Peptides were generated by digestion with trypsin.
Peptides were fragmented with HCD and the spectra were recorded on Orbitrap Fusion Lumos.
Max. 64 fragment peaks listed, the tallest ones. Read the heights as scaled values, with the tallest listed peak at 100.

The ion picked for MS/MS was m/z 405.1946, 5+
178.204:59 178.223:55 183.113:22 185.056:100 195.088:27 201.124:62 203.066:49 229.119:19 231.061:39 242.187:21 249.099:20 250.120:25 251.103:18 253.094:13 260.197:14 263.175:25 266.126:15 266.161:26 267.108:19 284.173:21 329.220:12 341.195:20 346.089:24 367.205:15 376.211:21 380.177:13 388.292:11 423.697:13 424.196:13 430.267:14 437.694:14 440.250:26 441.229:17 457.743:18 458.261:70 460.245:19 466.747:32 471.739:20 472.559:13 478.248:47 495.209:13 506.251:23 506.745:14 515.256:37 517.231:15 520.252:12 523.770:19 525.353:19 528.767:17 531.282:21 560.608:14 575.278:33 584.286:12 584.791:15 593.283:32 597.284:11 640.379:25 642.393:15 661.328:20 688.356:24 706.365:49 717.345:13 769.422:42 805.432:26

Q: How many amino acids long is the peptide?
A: It has 18 residues.

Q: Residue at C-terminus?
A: K (lysine).

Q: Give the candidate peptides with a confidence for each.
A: LDDDLEHQGGHVLDHGHK (firm)

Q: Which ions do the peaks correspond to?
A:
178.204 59 none
178.223 55 none
183.113 22 none
185.056 100 none
195.088 27 none
201.124 62 a2
203.066 49 none
229.119 19 b2
231.061 39 none
242.187 21 none
249.099 20 none
250.120 25 none
251.103 18 none
253.094 13 none
260.197 14 none
263.175 25 none
266.126 15 none
266.161 26 y2-H2O
267.108 19 none
284.173 21 y2
329.220 12 none
341.195 20 y3
346.089 24 int(DDD)
367.205 15 none
376.211 21 none
380.177 13 none
388.292 11 none
423.697 13 none
424.196 13 none
430.267 14 none
437.694 14 none
440.250 26 none
441.229 17 y12+++
457.743 18 none
458.261 70 none
460.245 19 y4-H2O
466.747 32 none
471.739 20 none
472.559 13 none
478.248 47 y4
495.209 13 none
506.251 23 none
506.745 14 none
515.256 37 none
517.231 15 none
520.252 12 y10-NH3++
523.770 19 none
525.353 19 none
528.767 17 y10++
531.282 21 none
560.608 14 none
575.278 33 y5-H2O
584.286 12 y11-NH3++
584.791 15 y11-NH3++ M+1
593.283 32 y5
597.284 11 none
640.379 25 none
642.393 15 none
661.328 20 y12++
688.356 24 y6-H2O
706.365 49 y6
717.345 13 y13-NH3++
769.422 42 none
805.432 26 y7

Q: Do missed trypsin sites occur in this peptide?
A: None present.

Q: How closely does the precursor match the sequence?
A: Error +0.7 ppm vs. calculated m/z 405.1943.